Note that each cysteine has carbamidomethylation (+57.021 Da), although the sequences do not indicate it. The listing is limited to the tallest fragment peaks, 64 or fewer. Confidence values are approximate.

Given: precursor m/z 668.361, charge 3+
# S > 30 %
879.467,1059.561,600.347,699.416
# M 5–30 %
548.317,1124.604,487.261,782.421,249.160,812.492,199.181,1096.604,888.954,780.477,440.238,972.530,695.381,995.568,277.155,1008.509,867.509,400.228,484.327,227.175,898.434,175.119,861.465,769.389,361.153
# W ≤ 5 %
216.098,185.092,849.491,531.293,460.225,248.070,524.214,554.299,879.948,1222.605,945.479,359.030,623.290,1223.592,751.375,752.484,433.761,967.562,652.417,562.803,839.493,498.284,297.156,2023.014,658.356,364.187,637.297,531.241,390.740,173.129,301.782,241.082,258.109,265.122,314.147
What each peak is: 175.119 -> y1 +R, 548.317 -> y4 +PYL, 695.381 -> y5 +F, 782.421 -> y6 +S, 879.467 -> y7 +P, 440.238 -> y7++, 1008.509 -> y8 +E, 1223.592 -> y10 +SQ, 888.954 -> y15++, 945.479 -> y16++ +L, 227.175 -> b2 +LL, 484.327 -> b4 +TR, 652.417 -> b6 +PA, 780.477 -> b7 +Q, 390.740 -> b7++, 867.509 -> b8 +S, 995.568 -> b9 +Q, 498.284 -> b9++, 1124.604 -> b10 +E, 562.803 -> b10++, 531.293 -> y4-NH3, 861.465 -> y7-H2O, 751.375 -> y13-H2O++, 879.948 -> y15-H2O++, 849.491 -> b8-H2O, 554.299 -> b10-NH3++, 199.181 -> a2, 967.562 -> a9, 1096.604 -> a10, 185.092 -> internal PS, 216.098 -> internal QS, 249.160 -> internal YL-CO, 258.109 -> internal QE, 277.155 -> internal YL, 297.156 -> internal PAQ
ID: LLTRPAQSQEPSFPYLR
P(correct): 99%
Modifications: none; Calculated monoisotopic mass: 2002.0636 Da; Explained intensity: 62%; Cleavages seen: 12 of 16; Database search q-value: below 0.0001; From protein: Vacuolar protein sorting-associated protein 8 central domain-containing protein (SMACR_05807, A0A8S8ZKA2); Observed mass: 2002.061 Da; Residues the ladder does not order: T3-R4, P5-A6, P14-L16

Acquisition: Species of origin: Sordaria macrospora. Sample conditions: strain: R19027 (wild type); genotype: wild type; genome: PRJNA391581; material: mycelium; time: 7 days; medium: BMM liquid medium; method: trypsin digestion, pH 8. Peptides were produced with trypsin as the protease.